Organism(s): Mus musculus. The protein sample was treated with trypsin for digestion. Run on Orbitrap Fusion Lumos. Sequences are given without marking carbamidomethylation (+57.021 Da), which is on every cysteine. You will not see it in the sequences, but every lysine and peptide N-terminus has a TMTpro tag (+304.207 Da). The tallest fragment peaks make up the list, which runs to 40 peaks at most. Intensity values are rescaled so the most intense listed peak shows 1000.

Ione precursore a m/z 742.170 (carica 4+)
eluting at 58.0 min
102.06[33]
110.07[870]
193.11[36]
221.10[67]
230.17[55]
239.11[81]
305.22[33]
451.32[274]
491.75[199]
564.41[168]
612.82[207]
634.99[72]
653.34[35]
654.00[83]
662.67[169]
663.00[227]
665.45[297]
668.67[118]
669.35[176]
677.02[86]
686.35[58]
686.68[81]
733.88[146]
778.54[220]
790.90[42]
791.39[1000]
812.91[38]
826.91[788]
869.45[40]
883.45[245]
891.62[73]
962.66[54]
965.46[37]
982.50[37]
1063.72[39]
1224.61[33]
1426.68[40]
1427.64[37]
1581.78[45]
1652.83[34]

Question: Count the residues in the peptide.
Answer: Length: 20 residues.

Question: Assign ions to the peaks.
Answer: 451.32 y_1 +K, 564.41 y_2 +L, 665.45 y_3 +T, 778.54 y_4 +L, 891.62 y_5 +I, 962.66 y_6 +A, 1063.72 y_7 +T, 982.50 b_5, 491.75 b_5^2, 1224.61 b_7 +LE, 612.82 b_7^2, 669.35 b_8^2 +L, 733.88 b_9^2 +E, 1581.78 b_10 +D, 791.39 b_10^2, 826.91 b_11^2 +A, 883.45 b_12^2 +I, 634.99 b_13^3 +H, 668.67 b_14^3 +T, 965.46 b_5-NH3, 221.10 internal HT-H2O, 239.11 internal HT, 102.06 imm E, 110.07 imm H, 305.22 tag ion

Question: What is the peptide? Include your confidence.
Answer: RYNEDLELEDAIHTAILTLK
Posterior probability: 0.99
Not ruled out: nothing close

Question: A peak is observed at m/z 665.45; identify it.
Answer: Ion: y_3. m/z: 665.45. Corresponds to the last 3 residues (TLK), charge 1+.

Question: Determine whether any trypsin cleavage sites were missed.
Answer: Yes; the enzyme missed 1, after R1.